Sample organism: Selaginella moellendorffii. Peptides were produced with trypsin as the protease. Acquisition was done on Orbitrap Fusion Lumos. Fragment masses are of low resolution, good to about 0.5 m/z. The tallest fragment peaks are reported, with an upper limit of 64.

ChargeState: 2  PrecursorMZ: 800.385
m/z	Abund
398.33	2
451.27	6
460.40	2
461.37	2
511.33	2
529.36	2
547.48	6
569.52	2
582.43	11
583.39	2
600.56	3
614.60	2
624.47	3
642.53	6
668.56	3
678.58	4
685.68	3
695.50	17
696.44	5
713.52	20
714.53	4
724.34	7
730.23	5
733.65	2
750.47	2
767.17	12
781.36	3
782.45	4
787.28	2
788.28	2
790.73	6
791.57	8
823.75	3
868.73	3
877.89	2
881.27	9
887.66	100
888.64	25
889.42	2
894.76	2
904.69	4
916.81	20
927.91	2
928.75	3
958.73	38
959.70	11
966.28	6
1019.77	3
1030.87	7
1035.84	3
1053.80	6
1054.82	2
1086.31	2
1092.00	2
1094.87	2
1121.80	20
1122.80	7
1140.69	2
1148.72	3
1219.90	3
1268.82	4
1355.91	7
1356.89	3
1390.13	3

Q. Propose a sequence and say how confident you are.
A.
1. MLSFYAPGWSGEVR [confident]

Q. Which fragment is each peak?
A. y4 (460.40), b4-H2O (461.37), y5 (547.48), a5 (614.60), b5-H2O (624.47), b5 (642.53), y12 2+ (678.58), b6-H2O (695.50), b6-H2O M+1 (696.44), b6 (713.52), b6 M+1 (714.53), y6 (733.65), y7 (790.73), parent-H2O 2+ (791.57), y8 (887.66), y8 M+1 (888.64), y9 (958.73), y9 M+1 (959.70), b9-H2O (1035.84), b9 (1053.80), b9 M+1 (1054.82), y10 (1121.80), b10 (1140.69), y11 (1268.82), y12 (1355.91), y12 M+1 (1356.89)